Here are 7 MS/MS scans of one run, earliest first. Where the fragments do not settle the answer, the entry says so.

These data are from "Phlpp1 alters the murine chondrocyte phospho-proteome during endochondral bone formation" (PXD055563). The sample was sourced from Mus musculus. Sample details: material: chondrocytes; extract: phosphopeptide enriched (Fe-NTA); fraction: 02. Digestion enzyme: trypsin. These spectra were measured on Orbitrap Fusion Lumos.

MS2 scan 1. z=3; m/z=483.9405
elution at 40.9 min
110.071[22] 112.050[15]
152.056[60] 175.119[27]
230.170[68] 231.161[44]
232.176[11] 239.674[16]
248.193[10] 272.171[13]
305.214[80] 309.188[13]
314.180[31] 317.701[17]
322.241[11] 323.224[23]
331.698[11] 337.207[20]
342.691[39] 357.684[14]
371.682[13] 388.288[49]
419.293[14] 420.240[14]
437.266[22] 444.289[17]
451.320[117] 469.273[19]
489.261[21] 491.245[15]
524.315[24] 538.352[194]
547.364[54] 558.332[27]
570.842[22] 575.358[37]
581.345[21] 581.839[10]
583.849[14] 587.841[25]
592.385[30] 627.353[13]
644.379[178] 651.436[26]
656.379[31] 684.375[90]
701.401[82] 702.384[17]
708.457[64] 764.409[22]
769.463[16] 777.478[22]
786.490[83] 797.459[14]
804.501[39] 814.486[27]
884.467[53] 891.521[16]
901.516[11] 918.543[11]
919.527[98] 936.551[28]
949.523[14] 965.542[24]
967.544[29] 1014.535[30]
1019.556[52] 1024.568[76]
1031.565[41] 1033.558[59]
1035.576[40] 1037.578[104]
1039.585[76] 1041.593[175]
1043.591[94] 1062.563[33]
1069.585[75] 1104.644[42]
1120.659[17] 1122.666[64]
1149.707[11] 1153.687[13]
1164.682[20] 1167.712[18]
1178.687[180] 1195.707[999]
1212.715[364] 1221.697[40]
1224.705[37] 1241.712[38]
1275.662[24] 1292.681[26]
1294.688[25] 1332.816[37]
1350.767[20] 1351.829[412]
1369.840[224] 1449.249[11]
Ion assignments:
y1 +K(tmtpro)	451.320
y2 +S	538.352
y3 +L	651.436
y4 +G	708.457
b1(2+) +(tmtpro)-R	231.161
b2 +N	575.358
b3(2+) +S(ph)	371.682
y5-H3PO4	777.478
y6-H3PO4	891.521
b2-NH3	558.332
b3-H3PO4	644.379
b4-H3PO4	701.401
b5-H3PO4	814.486
b6-H3PO4	901.516
b6-H2O(2+)	491.245
a2	547.364
tag ion	305.214
Proposed peptide: (tmtpro)-RNS(ph)GLSK(tmtpro) (confident, 99%)
Explained intensity: 17% | Protein: Histone acetyltransferase KAT7 (Kat7, Q5SVQ0) | Organism: Mus musculus

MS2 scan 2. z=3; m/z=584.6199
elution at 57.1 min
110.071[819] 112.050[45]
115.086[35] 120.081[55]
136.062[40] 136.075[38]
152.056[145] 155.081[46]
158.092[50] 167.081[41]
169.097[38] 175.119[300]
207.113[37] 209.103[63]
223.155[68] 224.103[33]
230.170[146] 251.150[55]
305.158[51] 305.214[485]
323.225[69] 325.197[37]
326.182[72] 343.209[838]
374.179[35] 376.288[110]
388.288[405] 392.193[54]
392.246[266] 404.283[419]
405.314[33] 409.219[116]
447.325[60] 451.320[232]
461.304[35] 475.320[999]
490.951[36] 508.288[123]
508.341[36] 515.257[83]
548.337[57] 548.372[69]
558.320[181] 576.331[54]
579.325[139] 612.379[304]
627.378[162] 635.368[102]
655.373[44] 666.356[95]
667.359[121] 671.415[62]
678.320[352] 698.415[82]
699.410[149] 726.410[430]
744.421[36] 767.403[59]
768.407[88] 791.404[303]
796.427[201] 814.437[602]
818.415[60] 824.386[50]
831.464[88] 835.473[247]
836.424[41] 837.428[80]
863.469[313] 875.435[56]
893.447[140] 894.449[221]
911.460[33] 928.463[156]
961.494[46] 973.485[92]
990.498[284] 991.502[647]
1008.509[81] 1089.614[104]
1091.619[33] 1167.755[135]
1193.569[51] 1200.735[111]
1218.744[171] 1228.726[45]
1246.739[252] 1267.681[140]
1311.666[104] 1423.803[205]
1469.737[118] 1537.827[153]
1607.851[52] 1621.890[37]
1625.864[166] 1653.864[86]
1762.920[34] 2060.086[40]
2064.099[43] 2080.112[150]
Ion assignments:
y1 +R	175.119
y3 +PA	343.209
y5 +GD	515.257
y6 +Y	678.320
y7 +L	791.404
y8 +H	928.463
b1 +(tmtpro)-S	392.246
b5	824.386
y1-NH3	158.092
y3-H2O	325.197
y3-NH3	326.182
b3-H3PO4	558.320
b4-H3PO4	655.373
b5-H3PO4	726.410
b6-H3PO4	863.469
b10-H3PO4	1311.666
a2	461.304
H immonium	110.071
Y immonium	136.075
tag ion	305.214
Proposed peptide: (tmtpro)-SPS(ph)PAHLYGDPAR (confident, 99%)
Explained intensity: 33% | Protein: Transcription factor 3 (Tcf7l1, A1A549) | Organism: Mus musculus

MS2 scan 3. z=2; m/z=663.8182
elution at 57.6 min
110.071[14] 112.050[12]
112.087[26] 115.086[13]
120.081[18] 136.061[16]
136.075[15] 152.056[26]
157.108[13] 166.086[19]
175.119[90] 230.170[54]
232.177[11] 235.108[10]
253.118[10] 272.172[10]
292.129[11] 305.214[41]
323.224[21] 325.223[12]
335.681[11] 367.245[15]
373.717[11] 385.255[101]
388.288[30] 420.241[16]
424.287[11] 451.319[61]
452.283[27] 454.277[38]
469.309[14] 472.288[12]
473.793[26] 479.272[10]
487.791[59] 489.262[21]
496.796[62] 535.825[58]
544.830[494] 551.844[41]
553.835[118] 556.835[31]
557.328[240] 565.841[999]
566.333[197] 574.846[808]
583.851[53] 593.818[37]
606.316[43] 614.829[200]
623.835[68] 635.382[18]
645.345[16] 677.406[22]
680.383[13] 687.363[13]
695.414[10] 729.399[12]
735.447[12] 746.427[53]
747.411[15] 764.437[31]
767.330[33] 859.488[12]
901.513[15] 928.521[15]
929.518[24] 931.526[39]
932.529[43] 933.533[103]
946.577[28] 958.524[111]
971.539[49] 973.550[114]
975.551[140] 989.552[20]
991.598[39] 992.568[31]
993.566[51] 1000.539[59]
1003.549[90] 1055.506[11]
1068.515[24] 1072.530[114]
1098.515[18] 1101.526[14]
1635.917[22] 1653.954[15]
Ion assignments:
y1 +R	175.119
y3 +PI	385.255
b1 +(tmtpro)-F	452.283
y1-H2O	157.108
y3-H2O	367.245
y4-H3PO4	454.277
b3-H3PO4	677.406
a1	424.287
precursor-H3PO4(2+)	614.829
R-NH3 immonium	112.087
F immonium	120.081
tag ion	305.214
Proposed peptide: (tmtpro)-FS(ph)RS(ph)PIR (probable, 90%)
Explained intensity: 10% | Protein: Protein SON (Son, Q9QX47) | Organism: Mus musculus

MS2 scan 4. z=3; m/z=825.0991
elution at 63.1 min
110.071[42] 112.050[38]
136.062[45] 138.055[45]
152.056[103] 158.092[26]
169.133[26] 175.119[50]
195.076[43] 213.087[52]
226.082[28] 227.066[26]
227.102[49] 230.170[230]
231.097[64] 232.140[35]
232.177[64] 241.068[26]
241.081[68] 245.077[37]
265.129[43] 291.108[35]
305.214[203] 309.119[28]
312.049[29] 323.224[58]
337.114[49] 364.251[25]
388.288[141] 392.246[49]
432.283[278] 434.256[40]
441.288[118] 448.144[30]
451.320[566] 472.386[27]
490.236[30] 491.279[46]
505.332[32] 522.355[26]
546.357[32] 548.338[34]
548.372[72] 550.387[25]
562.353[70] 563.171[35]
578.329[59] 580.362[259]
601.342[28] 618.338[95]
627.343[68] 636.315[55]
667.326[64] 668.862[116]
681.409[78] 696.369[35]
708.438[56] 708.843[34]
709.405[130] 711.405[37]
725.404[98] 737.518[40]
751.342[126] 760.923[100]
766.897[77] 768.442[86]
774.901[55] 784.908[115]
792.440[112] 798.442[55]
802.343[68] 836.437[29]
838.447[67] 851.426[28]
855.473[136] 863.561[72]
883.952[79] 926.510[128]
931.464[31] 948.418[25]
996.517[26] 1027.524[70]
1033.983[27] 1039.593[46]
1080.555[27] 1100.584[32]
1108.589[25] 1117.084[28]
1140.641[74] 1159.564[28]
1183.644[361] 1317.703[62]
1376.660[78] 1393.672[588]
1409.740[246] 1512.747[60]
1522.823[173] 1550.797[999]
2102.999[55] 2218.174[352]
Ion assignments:
y1 +K(tmtpro)	451.320
y2 +E	580.362
y3 +T	681.409
y4 +S	768.442
y5 +S	855.473
y6 +A	926.510
y7 +L	1039.593
y8 +T	1140.641
y11 +PC(cam)D	1512.747
b1 +(tmtpro)-K(tmtpro)	737.518
b6(2+)	667.326
y2-H2O	562.353
y5-NH3	838.447
b3-H3PO4	863.561
b3-H3PO4(2+)	432.283
b6-H3PO4(2+)	618.338
b7-H3PO4(2+)	668.862
b7-H2O(2+)	708.843
b8-H3PO4(2+)	725.404
b9-H3PO4(2+)	760.923
precursor-H3PO4(3+)	792.440
tag ion	305.214
Proposed peptide: (tmtpro)-K(tmtpro)GS(ph)PC(cam)DTLASSTEK(tmtpro) (confident, 99%)
Explained intensity: 30% | Protein: Nuclear receptor coactivator 1 (Ncoa1, P70365) | Organism: Mus musculus

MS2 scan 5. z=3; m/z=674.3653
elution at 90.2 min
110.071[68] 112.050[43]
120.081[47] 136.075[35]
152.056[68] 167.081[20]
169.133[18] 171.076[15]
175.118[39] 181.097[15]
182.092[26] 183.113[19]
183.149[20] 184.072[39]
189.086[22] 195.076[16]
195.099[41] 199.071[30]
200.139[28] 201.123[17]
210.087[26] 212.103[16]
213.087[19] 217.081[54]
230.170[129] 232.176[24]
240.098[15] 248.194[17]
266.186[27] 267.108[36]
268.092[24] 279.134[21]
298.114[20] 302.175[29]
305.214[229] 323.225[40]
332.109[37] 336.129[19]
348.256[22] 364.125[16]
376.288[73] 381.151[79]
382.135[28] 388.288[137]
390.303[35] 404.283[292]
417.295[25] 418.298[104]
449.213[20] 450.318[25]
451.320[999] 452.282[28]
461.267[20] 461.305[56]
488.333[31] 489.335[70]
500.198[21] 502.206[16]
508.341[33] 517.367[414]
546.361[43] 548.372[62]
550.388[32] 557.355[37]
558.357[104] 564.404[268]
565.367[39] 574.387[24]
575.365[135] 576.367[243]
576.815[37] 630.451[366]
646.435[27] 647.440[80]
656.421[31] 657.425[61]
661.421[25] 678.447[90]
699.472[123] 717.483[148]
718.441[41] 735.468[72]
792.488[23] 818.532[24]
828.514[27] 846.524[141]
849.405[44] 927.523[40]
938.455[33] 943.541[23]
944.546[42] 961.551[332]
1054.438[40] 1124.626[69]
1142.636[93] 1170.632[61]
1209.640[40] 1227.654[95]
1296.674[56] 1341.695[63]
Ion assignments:
y1 +K(tmtpro)	451.320
y2 +I	564.404
y3 +N	678.447
y4 +G	735.468
y5 +G	792.488
b1 +(tmtpro)-V	404.283
b2 +L	517.367
b3 +L	630.451
b4 +S	717.483
b5 +E	846.524
b6 +D	961.551
y3-NH3	661.421
y4-NH3	718.441
b4-H2O	699.472
b5-H2O	828.514
b6-H2O	943.541
a1	376.288
a5	818.532
int. LS-H2O	183.113
int. SE-CO	189.086
int. SE-H2O	199.071
int. LS	201.123
int. SE	217.081
int. SED	332.109
tag ion	305.214
Proposed peptide: (tmtpro)-VLLSEDTS(ph)GGNIK(tmtpro) (likely, 65%); (tmtpro)-VLLSEDT(ph)SGGNIK(tmtpro) (unlikely, 35%)
The doubt is over which residue is modified.

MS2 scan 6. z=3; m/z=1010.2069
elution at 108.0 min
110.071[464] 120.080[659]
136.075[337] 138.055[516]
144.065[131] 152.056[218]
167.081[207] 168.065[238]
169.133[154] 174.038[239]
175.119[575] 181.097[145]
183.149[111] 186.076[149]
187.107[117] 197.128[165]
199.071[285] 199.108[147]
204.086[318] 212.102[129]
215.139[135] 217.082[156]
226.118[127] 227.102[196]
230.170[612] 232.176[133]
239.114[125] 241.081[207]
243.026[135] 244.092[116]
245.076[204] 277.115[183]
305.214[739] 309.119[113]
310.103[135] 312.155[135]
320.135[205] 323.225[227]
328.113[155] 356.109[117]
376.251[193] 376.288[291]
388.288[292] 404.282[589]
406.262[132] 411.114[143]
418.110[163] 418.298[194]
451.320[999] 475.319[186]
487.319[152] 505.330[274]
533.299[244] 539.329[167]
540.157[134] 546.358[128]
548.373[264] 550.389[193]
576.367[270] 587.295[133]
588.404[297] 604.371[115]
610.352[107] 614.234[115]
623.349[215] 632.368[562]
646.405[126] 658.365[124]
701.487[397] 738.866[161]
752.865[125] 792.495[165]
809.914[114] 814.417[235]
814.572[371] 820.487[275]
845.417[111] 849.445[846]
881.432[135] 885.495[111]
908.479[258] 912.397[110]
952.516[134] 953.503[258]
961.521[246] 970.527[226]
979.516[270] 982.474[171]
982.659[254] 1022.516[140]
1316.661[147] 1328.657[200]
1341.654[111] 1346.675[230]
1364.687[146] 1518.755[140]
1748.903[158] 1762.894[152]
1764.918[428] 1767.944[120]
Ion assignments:
y1 +R	175.119
y5	539.329
y9	953.503
b2 +(tmtpro)-GI	475.319
b3 +L	588.404
b4 +I	701.487
b5 +L	814.572
b7 +PA	982.659
b10(2+) +HTA	646.405
y6-NH3	623.349
y10-H3PO4	1022.516
H immonium	110.071
tag ion	305.214
Proposed peptide: (tmtpro)-GILILPAHTALSVSSSGS(ph)PESTPLGPR (likely, 65%); (tmtpro)-GILILPAHTALSVSSS(ph)GSPESTPLGPR (unlikely, 5%); (tmtpro)-GILILPAHTALSVSS(ph)SGSPESTPLGPR (unlikely, 5%); anything else (unlikely, 25%)
The doubt is over which residue is modified.

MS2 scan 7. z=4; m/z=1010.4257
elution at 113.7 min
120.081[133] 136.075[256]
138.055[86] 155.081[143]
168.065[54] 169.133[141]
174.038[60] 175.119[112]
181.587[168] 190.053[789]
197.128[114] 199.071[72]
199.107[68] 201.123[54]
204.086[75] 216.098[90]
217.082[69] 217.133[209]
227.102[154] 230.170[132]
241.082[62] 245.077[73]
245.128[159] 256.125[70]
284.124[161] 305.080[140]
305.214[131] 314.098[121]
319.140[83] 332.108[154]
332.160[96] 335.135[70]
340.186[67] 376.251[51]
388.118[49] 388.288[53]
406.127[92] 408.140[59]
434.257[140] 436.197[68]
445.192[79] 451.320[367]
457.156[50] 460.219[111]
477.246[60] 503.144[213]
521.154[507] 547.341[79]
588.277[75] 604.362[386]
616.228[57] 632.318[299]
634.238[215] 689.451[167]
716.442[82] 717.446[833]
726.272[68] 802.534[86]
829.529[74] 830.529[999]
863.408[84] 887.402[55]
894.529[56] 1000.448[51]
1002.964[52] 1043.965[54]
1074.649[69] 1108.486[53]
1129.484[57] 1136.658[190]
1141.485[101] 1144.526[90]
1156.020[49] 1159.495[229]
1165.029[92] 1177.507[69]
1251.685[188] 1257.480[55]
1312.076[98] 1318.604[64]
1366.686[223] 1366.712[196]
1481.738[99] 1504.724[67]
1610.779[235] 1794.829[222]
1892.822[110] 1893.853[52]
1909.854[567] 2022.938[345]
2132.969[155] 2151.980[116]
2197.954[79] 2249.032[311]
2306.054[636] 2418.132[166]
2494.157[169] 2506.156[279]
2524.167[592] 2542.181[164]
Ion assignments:
y1 +K(tmtpro)	451.320
y5	894.529
y7 +EL	1136.658
y8 +D	1251.685
y9 +D	1366.712
y10 +D	1481.738
y11 +E	1610.779
y12(2+) +D	863.408
y13 +S(ph)	1892.822
b1 +(ac)-M(ox)	190.053
b2 +D	305.080
b3 +T	406.127
b4 +D	521.154
b5 +L	634.238
y13-H3PO4	1794.829
y14-H3PO4	1909.854
y15-H3PO4	2022.938
y16-H3PO4	2151.980
y17-H3PO4	2249.032
y18-H3PO4	2306.054
b2-CH4SO	241.082
b3-H2O	388.118
b4-CH4SO	457.156
b4-H2O	503.144
b5-H2O	616.228
int. GPE	284.124
int. DTD-H2O	314.098
int. FGN	319.140
int. DTD	332.108
int. GNY	335.135
int. PEL	340.186
int. YDE	408.140
int. DTDL	445.192
F immonium	120.081
Y immonium	136.075
tag ion	305.214
Proposed peptide: (ac)-M(ox)DTDLYDEFGNYIGPELDS(ph)DEDDDELGRETK(tmtpro) (confident, 98%)
Explained intensity: 44% | Protein: 116 kDa U5 small nuclear ribonucleoprotein component (Eftud2, O08810) | Organism: Mus musculus